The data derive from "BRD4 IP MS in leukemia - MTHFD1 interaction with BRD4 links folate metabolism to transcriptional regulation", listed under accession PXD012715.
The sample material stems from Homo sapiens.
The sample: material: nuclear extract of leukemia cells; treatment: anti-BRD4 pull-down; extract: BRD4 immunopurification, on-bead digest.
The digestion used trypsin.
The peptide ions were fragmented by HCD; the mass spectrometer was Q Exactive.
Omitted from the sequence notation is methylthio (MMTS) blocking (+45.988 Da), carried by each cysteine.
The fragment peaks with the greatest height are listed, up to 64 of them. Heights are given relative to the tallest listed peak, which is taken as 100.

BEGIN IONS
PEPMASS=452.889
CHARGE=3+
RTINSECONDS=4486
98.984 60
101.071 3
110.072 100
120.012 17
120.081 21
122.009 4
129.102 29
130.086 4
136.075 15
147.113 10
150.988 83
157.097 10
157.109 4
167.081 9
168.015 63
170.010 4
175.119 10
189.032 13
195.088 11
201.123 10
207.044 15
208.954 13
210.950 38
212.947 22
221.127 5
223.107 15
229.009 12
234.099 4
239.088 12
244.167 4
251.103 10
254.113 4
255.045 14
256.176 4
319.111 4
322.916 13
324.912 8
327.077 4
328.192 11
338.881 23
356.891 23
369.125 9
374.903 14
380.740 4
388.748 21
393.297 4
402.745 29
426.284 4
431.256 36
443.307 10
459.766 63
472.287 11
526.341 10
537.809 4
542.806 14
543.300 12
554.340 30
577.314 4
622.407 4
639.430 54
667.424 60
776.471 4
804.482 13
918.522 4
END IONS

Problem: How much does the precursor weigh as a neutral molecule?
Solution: 1355.645 Da = 3 × (m/z − 1.00728).

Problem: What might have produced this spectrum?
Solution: RVLGQLHGGPSSC (confidence 0.99)

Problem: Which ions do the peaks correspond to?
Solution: 101.071: Q immonium; 110.072: H immonium; 120.081: b2-NH3++; 168.015: y1; 195.088: HG internal; 255.045: y2; 256.176: b2; 402.745: b7++; 426.284: b4; 431.256: b8++; 459.766: b9++; 526.341: a5; 542.806: b11-H2O++; 543.300: b11-NH3++; 554.340: b5; 639.430: a6; 667.424: b6; 804.482: b7; 918.522: b9